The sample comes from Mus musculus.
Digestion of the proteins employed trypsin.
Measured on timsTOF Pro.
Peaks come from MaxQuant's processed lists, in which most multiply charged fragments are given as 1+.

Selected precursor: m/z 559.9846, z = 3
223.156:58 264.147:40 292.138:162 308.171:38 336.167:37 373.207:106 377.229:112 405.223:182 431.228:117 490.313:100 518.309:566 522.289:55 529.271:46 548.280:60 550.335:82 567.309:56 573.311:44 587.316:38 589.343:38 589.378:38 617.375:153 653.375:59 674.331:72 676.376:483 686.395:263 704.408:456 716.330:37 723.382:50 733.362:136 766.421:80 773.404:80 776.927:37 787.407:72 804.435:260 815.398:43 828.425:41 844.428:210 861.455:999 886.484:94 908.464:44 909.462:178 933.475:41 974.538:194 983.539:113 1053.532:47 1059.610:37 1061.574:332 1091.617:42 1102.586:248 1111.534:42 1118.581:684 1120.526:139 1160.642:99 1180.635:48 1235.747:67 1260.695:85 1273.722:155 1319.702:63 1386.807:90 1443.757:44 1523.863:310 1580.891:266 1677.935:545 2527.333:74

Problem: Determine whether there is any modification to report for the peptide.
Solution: Modifications to report: none.

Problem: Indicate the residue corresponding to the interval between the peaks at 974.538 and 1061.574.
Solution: They sit 87.036 apart, and that matches serine (S) (residue mass 87.032).

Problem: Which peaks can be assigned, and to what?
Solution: a(3) 264.147 | b(3) 292.138 | int. GHL 308.171 | y(3) 373.207 | a(4) 377.229 | b(4) 405.223 | y(7)++ 431.228 | a(5) 490.313 | b(5) 518.309 | y(9)-H2O++ 522.289 | a(6) 589.378 | b(6) 617.375 | b(12)++ 653.375 | y(5) 676.376 | b(7)-H2O 686.395 | b(7) 704.408 | b(14)++ 766.421 | y(6)-NH3 787.407 | y(6) 804.435 | y(7)-NH3 844.428 | y(7) 861.455 | y(8) 974.538 | y(9) 1061.574 | y(10) 1160.642 | y(11) 1273.722 | y(12) 1386.807 | y(13) 1523.863 | y(14) 1580.891 | precursor 1677.935

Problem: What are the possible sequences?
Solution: PGHLLVSIGQFRPEK (0.99)

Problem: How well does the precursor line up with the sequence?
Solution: Error in ppm: -2.5 (calculated m/z 559.9860).

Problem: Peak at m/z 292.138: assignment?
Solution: At m/z 292.138: b(3), corresponding to the first 3 residues (PGH), charge 1+.

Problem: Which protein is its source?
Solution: GDP-Man:Man(3)GlcNAc(2)-PP-Dol alpha-1,2-mannosyltransferase (Alg11, Q3TZM9), residues 299 to 313.

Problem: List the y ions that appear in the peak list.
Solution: y3, y5, y6, y7, y8, y9, y10, y11, y12, y13 and y14.